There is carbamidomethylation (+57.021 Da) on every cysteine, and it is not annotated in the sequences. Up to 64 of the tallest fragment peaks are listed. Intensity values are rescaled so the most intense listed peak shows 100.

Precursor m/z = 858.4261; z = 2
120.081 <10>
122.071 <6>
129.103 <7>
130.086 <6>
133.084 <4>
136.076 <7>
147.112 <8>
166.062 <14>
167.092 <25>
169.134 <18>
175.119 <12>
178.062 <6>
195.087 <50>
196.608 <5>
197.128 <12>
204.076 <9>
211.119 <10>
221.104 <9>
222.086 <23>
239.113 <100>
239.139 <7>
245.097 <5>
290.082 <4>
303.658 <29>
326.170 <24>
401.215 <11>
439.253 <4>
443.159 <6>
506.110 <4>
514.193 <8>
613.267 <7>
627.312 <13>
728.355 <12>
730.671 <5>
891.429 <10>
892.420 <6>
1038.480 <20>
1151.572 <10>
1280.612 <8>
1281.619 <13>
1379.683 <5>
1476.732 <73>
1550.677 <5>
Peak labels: no assignments
Putative peptide: none found
Observed mass: 1714.838 Da

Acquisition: Species listed for the study: Caenorhabditis elegans and Homo sapiens. Proteins were digested with trypsin. Peptides were fragmented with HCD and the spectra were recorded on Q Exactive HF.